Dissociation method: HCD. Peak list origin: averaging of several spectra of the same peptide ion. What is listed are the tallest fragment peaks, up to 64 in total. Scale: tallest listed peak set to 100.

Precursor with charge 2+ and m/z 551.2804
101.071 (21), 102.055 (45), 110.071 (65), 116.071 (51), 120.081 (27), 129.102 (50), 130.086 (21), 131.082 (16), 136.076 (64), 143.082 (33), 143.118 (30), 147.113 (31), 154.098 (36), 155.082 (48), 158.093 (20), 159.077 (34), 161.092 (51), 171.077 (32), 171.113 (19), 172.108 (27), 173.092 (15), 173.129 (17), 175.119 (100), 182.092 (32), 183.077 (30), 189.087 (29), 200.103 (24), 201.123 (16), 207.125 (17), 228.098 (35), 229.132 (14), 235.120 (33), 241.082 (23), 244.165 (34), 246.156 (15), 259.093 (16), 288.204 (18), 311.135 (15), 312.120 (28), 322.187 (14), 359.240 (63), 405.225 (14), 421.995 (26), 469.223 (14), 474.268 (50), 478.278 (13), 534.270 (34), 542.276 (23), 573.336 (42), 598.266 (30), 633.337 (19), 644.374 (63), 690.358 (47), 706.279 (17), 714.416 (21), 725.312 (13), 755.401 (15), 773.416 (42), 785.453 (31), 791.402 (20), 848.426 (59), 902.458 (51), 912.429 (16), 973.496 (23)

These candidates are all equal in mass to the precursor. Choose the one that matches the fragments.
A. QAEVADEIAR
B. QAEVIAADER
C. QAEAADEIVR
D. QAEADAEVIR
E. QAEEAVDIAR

Option E: QAEEAVDIAR. Matches among the b and y ions: 7 for A, 5 for B, 5 for C, 6 for D and 10 for E.

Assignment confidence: near certain
Interpreted peaks:
101.071	a1
102.055	imm(E)
158.093	y1-NH3
172.108	a2
175.119	y1
182.092	b2-H2O
183.077	b2-NH3
200.103	b2
229.132	y2-NH3
246.156	y2
311.135	b3-H2O
312.120	b3-NH3
359.240	y3
474.268	y4
542.276	p-H2O^2+
573.336	y5
644.374	y6
725.312	b7-H2O
755.401	y7-H2O
773.416	y7
902.458	y8
973.496	y9